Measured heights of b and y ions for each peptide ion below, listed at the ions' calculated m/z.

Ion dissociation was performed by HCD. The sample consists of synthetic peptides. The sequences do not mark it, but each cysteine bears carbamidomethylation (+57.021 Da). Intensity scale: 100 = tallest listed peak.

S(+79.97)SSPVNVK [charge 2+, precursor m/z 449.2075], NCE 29
147.113	30	y1
230.150	1	y4 2+
246.181	11	y2
255.038	9	b2
278.676	29	y5 2+
322.192	2	y6 2+
342.070	2	b3
360.224	22	y3
459.293	24	y4
556.345	100	y5
643.377	16	y6

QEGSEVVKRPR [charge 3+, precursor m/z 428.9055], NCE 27
175.119	1	y1
258.108	2	b2
272.172	2	y2
278.688	2	y4 2+
328.222	8	y5 2+
377.756	17	y6 2+
429.222	5	b8 2+
442.277	20	y7 2+
485.793	13	y8 2+
514.304	100	y9 2+
555.799	1	b10 2+
578.825	13	y10 2+

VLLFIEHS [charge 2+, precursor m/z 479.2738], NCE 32
213.160	93	b2
243.109	100	y2
316.656	2	y5 2+
326.244	8	b3
372.151	46	y3
373.198	1	y6 2+
473.312	3	b4
485.235	41	y4
632.304	75	y5
745.388	90	y6
858.472	17	y7